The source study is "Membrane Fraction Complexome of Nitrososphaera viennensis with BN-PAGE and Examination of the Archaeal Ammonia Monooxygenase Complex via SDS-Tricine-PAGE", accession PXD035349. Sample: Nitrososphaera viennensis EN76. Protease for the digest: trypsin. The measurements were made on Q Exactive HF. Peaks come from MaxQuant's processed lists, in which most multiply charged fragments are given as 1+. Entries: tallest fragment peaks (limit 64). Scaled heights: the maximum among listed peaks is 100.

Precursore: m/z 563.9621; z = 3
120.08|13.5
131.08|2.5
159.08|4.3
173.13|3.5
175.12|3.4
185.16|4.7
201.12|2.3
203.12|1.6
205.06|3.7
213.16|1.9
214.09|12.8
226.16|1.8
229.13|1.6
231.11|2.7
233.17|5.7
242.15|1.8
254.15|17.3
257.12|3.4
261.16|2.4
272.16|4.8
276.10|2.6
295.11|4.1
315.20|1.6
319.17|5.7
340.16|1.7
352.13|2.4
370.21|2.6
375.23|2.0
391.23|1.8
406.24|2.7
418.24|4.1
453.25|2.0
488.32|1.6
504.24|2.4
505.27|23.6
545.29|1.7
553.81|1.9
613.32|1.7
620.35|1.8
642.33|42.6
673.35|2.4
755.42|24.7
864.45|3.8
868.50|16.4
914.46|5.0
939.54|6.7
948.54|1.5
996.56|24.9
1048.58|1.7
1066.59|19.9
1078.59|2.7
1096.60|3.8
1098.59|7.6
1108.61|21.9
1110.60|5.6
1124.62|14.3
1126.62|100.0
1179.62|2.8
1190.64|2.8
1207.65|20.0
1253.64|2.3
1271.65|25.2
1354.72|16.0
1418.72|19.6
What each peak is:
mz,ion
175.12,y1 +R
319.17,y3 +GS
418.24,y4 +V
505.27,y5 +S
642.33,y6 +H
755.42,y7 +L
868.50,y8 +L
939.54,y9 +A
996.56,y10 +G
1124.62,y12 +GA
1271.65,y13 +M[+15.9949]
1418.72,y14 +F
159.08,b2 +AS
272.16,b3 +L
553.81,y12-H2O²⁺
1207.65,y13-CH4SO
1253.64,y13-H2O
1354.72,y14-CH4SO
254.15,b3-H2O
131.08,a2
173.13,internal-SL-CO
201.12,internal-SL
205.06,internal-M[+15.9949]G
233.17,internal-LF-CO
242.15,internal-GAL
257.12,internal-GAGA
261.16,internal-LF
276.10,internal-M[+15.9949]GA
295.11,internal-FM[+15.9949]
352.13,internal-FM[+15.9949]G
120.08,immonium F
Proposed peptide: ASLFM[+15.9949]GAGALLHSVGSR (99%)
Chemical formula: C73H120N22O22S; Mass error: -1.4 ppm; Explained intensity: 58%; Cleavages seen: 13 of 16; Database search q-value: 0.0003; From protein: NADH-quinone oxidoreductase subunit L (nuoL, A0A060HJE3); Position in protein: 387-403; Organism: Nitrososphaera viennensis; Order taken from the database: A1-S2, G6-A7, G15-S16